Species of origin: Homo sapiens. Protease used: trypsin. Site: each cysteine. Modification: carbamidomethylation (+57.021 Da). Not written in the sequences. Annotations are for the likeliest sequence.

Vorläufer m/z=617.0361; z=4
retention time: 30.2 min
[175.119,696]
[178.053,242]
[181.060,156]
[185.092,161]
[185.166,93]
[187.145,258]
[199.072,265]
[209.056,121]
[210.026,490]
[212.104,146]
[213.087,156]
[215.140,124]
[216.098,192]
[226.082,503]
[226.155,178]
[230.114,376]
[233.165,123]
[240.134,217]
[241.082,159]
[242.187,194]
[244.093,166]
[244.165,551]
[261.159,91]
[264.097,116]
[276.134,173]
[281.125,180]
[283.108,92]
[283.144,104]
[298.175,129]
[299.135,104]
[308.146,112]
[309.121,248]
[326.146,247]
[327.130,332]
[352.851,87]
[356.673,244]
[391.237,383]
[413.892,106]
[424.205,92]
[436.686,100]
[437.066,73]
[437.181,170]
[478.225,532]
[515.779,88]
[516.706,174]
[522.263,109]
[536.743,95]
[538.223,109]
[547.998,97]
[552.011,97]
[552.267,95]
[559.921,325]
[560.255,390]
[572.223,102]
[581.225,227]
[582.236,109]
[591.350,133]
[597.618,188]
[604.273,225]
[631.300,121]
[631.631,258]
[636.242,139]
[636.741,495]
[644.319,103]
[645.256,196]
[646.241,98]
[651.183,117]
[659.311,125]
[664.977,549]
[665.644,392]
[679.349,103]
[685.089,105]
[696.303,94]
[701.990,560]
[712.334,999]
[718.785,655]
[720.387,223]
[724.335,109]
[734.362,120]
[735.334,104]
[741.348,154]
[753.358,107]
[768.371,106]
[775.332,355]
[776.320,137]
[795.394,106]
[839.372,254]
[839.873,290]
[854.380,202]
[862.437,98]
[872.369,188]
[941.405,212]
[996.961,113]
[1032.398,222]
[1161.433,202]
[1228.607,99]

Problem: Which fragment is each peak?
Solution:
y1 +R 175.119
y4 +STD 478.225
y5++ +H 308.146
y6 +P 712.334
y6++ 356.673
y7 +C 872.369
y7++ 436.686
y8 +C 1032.398
y8++ 516.706
y9 +E 1161.433
y9++ 581.225
y10++ +Q 645.256
y11++ +F 718.785
y12++ +L 775.332
y13++ +K 839.372
y13+++ 559.921
y14+++ +I 597.618
y15+++ +T 631.300
y16++ +T 996.961
y16+++ 664.977
y18+++ +TQ 741.348
b2 +EN 244.093
y5-H2O++ 299.135
y9-H2O++ 572.223
y10-H2O++ 636.242
y10-NH3++ 636.741
b2-H2O 226.082
b3-H2O 327.130
a2 216.098
internal-TI-CO 187.145
internal-TQ-H2O 212.104
internal-TI 215.140
internal-TQ 230.114
internal-LF-CO 233.165
internal-IK 242.187
internal-LF 261.159
internal-FQ 276.134
internal-HST 326.146
internal-PHSTD 538.223
y13+++ isotope 560.255
y15+++ isotope 631.631
y13++ isotope 839.873

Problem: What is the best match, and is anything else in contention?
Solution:
* ENTQTTIKLFQECCPHSTDR, probability 0.99

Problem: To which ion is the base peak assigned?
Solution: What appears at m/z 712.334 is y6, namely the last 6 residues (PHSTDR), charge 1+.

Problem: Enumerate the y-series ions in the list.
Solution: y1, y4, y5, y6, y7, y8, y9, y10, y11, y12, y13, y14, y15, y16 and y18.

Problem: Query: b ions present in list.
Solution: b2.